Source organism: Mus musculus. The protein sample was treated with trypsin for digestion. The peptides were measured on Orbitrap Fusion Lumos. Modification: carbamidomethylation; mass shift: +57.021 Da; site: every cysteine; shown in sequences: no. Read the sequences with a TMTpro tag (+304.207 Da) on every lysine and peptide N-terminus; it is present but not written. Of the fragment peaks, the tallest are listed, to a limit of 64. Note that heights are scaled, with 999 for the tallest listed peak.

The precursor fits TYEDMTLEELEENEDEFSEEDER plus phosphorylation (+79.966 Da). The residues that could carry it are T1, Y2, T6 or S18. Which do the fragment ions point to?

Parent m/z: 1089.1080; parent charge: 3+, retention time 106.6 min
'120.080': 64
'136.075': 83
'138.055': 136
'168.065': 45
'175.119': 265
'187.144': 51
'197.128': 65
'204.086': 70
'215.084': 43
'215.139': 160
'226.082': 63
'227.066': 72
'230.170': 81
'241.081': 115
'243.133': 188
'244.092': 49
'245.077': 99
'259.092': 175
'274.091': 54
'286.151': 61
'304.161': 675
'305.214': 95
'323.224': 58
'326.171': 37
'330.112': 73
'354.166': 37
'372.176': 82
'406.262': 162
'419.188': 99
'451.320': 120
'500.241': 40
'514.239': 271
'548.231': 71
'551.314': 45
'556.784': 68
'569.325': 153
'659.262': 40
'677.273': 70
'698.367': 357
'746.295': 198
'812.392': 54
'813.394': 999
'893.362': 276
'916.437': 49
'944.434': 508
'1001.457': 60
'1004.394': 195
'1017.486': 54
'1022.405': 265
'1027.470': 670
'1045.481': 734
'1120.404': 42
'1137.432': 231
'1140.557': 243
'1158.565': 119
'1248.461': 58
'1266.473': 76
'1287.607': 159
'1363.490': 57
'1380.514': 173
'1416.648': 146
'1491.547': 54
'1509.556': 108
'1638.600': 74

Localized to S18: TYEDMTLEELEENEDEFS(+79.97)EEDER. With the modification on S18 there is a fit to b6+ at 1045.481, b8+ at 1287.607 and b9+ at 1416.648; with it on T6 there is not. The observation of b4+ at 813.394, b5+ at 944.434 and b6+ at 1045.481 is consistent with S18 and inconsistent with Y2. With the modification on S18 there is a fit to b4+ at 813.394, b5+ at 944.434 and b6+ at 1045.481; with it on T1 there is not.

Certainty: very high
Explained peaks:
120.080 → F immonium
136.075 → Y immonium
175.119 → y1+
187.144 → int. TL-CO
197.128 → int. TL-H2O
215.139 → int. TL
226.082 → int. EN-H2O
227.066 → int. ED-H2O
241.081 → int. EE-H2O
243.133 → int. LE
244.092 → int. EN
245.077 → int. ED
259.092 → int. EE
286.151 → y2-H2O+
304.161 → y2+
305.214 → whole tag
354.166 → int. LEE-H2O
372.176 → int. LEE
406.262 → b1+
419.188 → y3+
548.231 → y4+
551.314 → b2-H2O+
569.325 → b2+
659.262 → y5-H2O+
677.273 → y5+
698.367 → b3+
746.295 → y6-H3PO4+
813.394 → b4+
893.362 → y7-H3PO4+
916.437 → a5+
944.434 → b5+
1017.486 → a6+
1022.405 → y8-H3PO4+
1027.470 → b6-H2O+
1045.481 → b6+
1137.432 → y9-H3PO4+
1140.557 → b7-H2O+
1158.565 → b7+
1266.473 → y10-H3PO4+
1287.607 → b8+
1380.514 → y11-H3PO4+
1416.648 → b9+
1509.556 → y12-H3PO4+
1638.600 → y13-H3PO4+